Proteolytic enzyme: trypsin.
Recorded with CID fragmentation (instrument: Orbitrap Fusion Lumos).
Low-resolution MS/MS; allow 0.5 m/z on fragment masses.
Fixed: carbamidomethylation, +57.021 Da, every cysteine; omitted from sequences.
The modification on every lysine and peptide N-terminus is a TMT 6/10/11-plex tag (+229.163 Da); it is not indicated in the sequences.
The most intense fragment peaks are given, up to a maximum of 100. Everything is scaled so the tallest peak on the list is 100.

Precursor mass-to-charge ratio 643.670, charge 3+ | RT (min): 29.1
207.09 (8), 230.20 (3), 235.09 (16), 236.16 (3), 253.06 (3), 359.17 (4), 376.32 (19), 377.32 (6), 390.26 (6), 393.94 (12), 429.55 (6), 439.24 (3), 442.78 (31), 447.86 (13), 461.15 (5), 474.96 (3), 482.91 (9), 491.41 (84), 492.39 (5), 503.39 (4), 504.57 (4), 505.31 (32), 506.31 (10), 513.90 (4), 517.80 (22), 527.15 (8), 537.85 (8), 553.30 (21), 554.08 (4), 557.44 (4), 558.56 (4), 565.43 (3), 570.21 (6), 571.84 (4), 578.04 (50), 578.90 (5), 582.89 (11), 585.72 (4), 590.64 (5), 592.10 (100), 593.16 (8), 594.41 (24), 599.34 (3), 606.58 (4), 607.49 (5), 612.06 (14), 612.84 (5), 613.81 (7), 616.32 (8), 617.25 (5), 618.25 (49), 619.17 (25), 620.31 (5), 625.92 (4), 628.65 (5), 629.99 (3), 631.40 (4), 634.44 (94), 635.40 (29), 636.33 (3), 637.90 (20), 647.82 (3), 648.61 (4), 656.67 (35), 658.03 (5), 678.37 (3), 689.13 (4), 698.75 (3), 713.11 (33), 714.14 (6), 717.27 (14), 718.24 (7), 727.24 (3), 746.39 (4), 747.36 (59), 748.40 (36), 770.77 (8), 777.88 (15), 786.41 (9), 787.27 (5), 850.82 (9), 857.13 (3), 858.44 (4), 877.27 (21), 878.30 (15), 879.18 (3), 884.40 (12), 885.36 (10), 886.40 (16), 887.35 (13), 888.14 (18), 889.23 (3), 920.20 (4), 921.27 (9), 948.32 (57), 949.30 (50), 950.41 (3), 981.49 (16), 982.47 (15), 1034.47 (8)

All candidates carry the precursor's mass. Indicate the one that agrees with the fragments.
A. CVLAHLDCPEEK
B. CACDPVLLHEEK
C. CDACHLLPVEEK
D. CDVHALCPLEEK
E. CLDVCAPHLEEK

CLDVCAPHLEEK, option E. In terms of matched b and y ions, the counts are 11 for A, 11 for B, 8 for C, 11 for D and 23 for E.

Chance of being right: 99%
Peak identities:
592.10 → b8++
634.44 → y3+
491.41 → y6++
747.36 → y4+
948.32 → b6+
618.25 → b3+
748.40 → y4+ isotope
656.67 → y9++
713.11 → b10++
505.31 → y2+
442.78 → y5++
635.40 → y3+ isotope
619.17 → b3+ isotope
877.27 → b5+
637.90 → p-H2O+++
376.32 → y1+
981.49 → y6+
878.30 → b5+ isotope
717.27 → b4+
884.40 → y5+
582.89 → b8-H2O++
506.31 → y2+ isotope
770.77 → y11++
527.15 → y7++
616.32 → y3-H2O+
718.24 → b4+ isotope
390.26 → b1+
377.32 → y1+ isotope